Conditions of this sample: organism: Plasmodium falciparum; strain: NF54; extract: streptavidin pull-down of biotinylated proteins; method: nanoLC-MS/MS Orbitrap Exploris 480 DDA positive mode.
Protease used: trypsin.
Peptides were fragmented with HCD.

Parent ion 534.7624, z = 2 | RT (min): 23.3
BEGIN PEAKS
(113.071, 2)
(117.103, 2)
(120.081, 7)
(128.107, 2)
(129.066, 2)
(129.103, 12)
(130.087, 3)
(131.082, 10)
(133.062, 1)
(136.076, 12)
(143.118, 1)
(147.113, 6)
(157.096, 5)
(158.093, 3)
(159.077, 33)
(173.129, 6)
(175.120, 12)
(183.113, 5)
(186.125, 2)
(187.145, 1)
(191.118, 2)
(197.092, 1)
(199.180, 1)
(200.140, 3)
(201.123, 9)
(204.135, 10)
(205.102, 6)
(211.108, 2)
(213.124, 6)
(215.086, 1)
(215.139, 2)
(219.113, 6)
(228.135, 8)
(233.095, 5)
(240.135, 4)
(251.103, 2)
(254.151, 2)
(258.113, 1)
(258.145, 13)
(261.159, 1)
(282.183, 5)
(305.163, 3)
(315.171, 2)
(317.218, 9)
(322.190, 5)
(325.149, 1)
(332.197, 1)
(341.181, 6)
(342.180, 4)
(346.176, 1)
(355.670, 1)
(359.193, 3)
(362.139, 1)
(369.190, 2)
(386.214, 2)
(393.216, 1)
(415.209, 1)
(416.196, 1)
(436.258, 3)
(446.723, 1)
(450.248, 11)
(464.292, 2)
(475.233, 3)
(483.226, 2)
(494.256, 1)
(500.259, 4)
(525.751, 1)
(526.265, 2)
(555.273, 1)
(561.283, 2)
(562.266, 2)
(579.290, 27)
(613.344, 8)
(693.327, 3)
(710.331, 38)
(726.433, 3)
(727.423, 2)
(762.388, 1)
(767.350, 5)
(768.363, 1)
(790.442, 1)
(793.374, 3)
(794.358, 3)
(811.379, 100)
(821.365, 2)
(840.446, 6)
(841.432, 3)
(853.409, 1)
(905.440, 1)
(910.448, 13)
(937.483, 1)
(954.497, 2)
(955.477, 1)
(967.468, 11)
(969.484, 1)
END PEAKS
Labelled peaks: imm(F) (120.081); internal-GV-CO (129.103); a2 (131.082); internal-GV (157.096); y1-NH3 (158.093); b2 (159.077); internal-VT-CO (173.129); y1 (175.120); internal-VT-H2O (183.113); internal-VT (201.123); internal-TM-CO (205.102); internal-TM-H2O (215.086); internal-TM (233.095); b3-H2O (240.135); b3 (258.145); y2-NH3 (305.163); y2 (322.190); b4-H2O (341.181); y5++ (355.670); b4 (359.193); internal-TME (362.139); y7-H2O++ (446.723); y3 (450.248); y8-H2O++ (475.233); y4-H2O (561.283); y4-NH3 (562.266); y4 (579.290); y5 (710.331); y6-H2O (793.374); y6-NH3 (794.358); y6 (811.379); y7 (910.448); y8 (967.468)
Assignment: TGVTMEQFR (99%)
Mods: none; Chemical formula: C45H73N13O15S; Mass error: +3.1 ppm; Neutral mass: 1067.510 Da; Order not shown by the fragments: none